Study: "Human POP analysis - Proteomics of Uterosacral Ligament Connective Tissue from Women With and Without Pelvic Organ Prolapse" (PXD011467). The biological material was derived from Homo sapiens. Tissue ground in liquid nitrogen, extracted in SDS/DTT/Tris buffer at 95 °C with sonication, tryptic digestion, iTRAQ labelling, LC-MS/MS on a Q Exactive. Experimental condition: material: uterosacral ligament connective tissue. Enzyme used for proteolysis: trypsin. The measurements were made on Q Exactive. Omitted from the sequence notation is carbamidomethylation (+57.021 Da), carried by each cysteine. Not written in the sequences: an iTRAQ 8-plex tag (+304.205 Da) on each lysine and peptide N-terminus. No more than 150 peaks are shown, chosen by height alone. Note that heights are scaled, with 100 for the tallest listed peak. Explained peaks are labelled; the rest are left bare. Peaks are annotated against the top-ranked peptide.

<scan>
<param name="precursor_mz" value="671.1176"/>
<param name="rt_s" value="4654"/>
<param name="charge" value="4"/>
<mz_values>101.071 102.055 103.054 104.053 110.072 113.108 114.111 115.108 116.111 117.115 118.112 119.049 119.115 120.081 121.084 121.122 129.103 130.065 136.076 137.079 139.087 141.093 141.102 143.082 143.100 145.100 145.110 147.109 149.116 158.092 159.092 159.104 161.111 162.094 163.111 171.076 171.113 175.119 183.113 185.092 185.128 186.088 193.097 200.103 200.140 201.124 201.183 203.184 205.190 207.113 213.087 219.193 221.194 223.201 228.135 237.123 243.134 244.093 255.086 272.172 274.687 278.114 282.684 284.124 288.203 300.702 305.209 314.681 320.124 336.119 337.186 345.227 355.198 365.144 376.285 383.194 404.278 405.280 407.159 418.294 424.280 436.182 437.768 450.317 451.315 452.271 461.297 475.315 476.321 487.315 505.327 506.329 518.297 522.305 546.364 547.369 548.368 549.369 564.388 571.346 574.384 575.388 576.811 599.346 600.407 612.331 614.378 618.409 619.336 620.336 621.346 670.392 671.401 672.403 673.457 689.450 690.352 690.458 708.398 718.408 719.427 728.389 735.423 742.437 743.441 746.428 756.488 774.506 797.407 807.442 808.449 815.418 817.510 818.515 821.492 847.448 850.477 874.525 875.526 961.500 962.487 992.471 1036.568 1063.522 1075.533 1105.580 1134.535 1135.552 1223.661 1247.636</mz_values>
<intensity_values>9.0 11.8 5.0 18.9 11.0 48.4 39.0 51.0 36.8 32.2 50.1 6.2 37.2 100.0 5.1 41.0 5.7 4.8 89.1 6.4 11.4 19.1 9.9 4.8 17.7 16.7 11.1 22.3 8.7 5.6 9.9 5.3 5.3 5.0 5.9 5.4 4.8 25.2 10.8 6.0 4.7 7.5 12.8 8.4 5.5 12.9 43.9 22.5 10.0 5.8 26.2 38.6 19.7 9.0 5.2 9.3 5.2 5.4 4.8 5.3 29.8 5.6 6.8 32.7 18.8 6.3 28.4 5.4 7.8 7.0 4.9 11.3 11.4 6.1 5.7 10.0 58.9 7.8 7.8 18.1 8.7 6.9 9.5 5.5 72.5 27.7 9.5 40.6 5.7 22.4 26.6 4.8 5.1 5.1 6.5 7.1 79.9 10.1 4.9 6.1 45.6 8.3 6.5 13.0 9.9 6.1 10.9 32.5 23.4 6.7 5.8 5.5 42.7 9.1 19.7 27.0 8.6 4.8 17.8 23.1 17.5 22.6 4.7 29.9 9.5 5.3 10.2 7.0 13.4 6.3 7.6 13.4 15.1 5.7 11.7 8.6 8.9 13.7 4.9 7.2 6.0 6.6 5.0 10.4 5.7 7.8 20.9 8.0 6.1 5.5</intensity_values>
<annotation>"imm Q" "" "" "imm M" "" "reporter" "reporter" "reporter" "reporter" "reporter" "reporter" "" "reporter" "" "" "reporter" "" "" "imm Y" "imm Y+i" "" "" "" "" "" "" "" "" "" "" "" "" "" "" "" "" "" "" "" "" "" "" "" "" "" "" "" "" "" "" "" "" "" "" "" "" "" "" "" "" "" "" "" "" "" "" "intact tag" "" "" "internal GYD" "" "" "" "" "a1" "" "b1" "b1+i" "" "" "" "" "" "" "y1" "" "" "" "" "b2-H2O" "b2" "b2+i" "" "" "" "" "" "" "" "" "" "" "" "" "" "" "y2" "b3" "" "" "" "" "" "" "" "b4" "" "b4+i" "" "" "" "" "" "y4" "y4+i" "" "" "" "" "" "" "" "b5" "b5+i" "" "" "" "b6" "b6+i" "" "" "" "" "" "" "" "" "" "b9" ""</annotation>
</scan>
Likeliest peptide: VTIAQGYDALSSMANIAGYK
How sure: 0.99
Alternative assignments: none in contention
Mods: only the fixed ones
Formula: C105[13C]14H193N29[15N]2O36S
Theoretical neutral mass: 2680.4356 Da
Mass error: +2.1 ppm
Matched intensity: 36%
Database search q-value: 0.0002
Precursor neutral mass: 2680.441 Da
Likely interfering peptide: VAVVTYNNEVTTEIR (3+, m/z 671.37): y1 175.119, y2 288.203, b2 475.315, b3 574.384, y5 619.336, y6 718.408, y7 847.448, y9 1075.533